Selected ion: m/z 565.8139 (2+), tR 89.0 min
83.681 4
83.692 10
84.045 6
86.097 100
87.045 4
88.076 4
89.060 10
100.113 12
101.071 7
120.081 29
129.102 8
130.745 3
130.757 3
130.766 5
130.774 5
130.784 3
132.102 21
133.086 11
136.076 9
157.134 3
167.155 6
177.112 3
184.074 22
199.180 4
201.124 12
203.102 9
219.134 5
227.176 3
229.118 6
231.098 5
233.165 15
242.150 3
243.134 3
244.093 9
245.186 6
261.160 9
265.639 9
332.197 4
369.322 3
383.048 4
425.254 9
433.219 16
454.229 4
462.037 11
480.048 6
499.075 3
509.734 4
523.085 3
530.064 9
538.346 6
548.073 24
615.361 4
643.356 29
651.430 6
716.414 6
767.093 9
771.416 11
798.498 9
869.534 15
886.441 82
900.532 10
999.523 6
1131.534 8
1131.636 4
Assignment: REFPLQDLL
Confidence in the match: confident
Other possibilities: none in contention
PTMs: none | Precursor error: +0.1 ppm | Explained intensity: 52% | Cleavages seen: 6 of 8 | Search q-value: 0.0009 | Source protein: TBC1 domain family member 5 (TBC1D5, Q92609) | Protein positions: 341-349 | Order not fixed by the main ion series: R1-F3
Annotation:
ion	m/z
imm. L/I	86.097
b7	886.441
imm. F	120.081
b5	643.356
y1	132.102
b3	433.219
internal DL-CO	201.124
b6	771.416
internal QD	244.093
b4++	265.639
imm. Q	101.071
internal DL	229.118
imm. E-H2O	84.045
b8	999.523
y2	245.186
internal PLQD	454.229
a5	615.361
y2-H2O	227.176
internal LQ	242.150

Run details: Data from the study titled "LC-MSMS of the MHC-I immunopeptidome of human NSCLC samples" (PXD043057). The sample was sourced from Homo sapiens. Enzyme field: none; sample not digested. MS instrument: orbitrap.